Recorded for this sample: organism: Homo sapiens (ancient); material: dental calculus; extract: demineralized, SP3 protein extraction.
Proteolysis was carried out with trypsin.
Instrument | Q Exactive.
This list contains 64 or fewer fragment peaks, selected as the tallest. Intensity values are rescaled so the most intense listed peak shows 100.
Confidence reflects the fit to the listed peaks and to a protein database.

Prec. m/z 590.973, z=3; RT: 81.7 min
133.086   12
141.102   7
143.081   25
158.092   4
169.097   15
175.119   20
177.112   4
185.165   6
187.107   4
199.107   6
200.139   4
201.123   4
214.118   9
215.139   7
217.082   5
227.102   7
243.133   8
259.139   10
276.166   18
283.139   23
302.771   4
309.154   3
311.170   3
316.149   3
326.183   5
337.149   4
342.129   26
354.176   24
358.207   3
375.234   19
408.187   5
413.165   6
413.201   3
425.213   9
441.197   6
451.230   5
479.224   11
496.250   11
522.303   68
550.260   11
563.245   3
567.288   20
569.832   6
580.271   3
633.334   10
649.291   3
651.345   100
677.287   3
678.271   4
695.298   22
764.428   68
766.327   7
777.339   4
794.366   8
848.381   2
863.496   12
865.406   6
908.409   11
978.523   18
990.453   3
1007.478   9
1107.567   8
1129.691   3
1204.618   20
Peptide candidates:
  AAAPANAPEDVIEFVTR (prob. 0.99)
Elemental formula: C78H123N21O26
Theoretical neutral mass: 1769.8948 Da
Bonds covered: 14 of 16
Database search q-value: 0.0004
Labelled peaks: {"175.119": "y1", "276.166": "y2", "375.234": "y3", "522.303": "y4", "651.345": "y5", "764.428": "y6", "863.496": "y7", "978.523": "y8", "1107.567": "y9", "1204.618": "y10", "143.081": "b2", "214.118": "b3", "311.170": "b4", "496.250": "b6", "567.288": "b7", "908.409": "b10", "1007.478": "b11", "158.092": "y1-NH3", "259.139": "y2-NH3", "358.207": "y3-NH3", "633.334": "y5-H2O", "479.224": "b6-NH3", "550.260": "b7-NH3", "990.453": "b11-NH3", "141.102": "AP-CO internal", "169.097": "AP internal", "199.107": "PE-CO internal", "201.123": "VT internal", "215.139": "IE-CO internal", "227.102": "PE internal", "243.133": "IE internal", "283.139": "PAN internal", "342.129": "PED internal", "354.176": "APAN internal", "413.165": "APED internal", "441.197": "PEDV internal", "451.230": "PANAP internal", "580.271": "PANAPE internal"}